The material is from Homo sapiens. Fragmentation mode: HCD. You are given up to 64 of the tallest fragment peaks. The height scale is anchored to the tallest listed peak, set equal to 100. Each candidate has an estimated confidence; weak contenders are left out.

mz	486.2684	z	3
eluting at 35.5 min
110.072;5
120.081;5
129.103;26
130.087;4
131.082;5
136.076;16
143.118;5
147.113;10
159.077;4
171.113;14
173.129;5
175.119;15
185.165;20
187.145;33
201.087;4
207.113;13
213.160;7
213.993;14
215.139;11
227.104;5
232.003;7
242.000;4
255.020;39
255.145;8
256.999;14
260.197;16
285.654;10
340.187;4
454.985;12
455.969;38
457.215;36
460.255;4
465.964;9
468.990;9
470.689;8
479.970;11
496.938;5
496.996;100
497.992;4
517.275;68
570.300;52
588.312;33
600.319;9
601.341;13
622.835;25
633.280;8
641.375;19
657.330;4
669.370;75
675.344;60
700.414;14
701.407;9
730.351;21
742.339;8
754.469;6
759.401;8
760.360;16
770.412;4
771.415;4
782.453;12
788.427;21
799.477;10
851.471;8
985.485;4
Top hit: RGNEIVLSAGSTPR (99%)
Modified residues: none
Formula: C60H105N21O21
Precursor error: +2.7 ppm
Explained intensity: 40%
Protein: Cytoplasmic dynein 1 heavy chain 1 (DYNC1H1, Q14204)
Protein's organism: Homo sapiens
Residues the ladder does not order: R1-E4, S11-P13
What each peak is:
175.119,y1
255.145,y2-NH3
285.654,b5²⁺
457.215,b4
460.255,y4
517.275,y5
570.300,b5
588.312,y6
641.375,a6
657.330,y7-H2O
669.370,b6
675.344,y7
770.412,y8-H2O
782.453,b7
788.427,y8
851.471,b8-H2O